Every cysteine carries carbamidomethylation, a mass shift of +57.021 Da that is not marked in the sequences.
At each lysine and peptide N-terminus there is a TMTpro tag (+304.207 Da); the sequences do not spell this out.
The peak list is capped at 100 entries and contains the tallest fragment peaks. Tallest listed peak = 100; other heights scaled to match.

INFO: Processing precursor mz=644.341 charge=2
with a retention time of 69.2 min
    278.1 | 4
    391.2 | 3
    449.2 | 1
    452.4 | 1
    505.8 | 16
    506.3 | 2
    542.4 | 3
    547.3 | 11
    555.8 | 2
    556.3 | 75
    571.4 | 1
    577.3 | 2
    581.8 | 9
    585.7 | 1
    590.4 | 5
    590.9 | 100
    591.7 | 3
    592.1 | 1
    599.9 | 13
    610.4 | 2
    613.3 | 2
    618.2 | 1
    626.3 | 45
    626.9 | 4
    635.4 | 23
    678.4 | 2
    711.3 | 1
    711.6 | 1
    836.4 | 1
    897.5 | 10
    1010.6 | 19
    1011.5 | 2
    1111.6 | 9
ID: FGTTGELTSA
Confidence: 0.99
Modifications: only the fixed ones
Monoisotopic mass: 1286.6679 Da
Share of listed intensity explained: 20%
Backbone bonds with an ion: 4 of 9
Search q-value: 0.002
Species: Streptomyces formicae
Measured neutral mass: 1286.667 Da
Residues the ladder does not order: F1-T3, T4-E6, S9-A10
Peak identities:
y3 278.1
y4 391.2
b3 610.4
p-H2O++ 635.4
y7 678.4
b6 897.5
b7 1010.6
b7 isotope 1011.5
b8 1111.6

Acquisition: Organism: Streptomyces formicae. Sample conditions: material: whole-cell biomass; medium: SFM agar; time: 5 days growth. The proteins underwent trypsin digestion. Instrument: Orbitrap Eclipse (fragmentation by CID). Fragment m/z values are accurate only to about 0.5.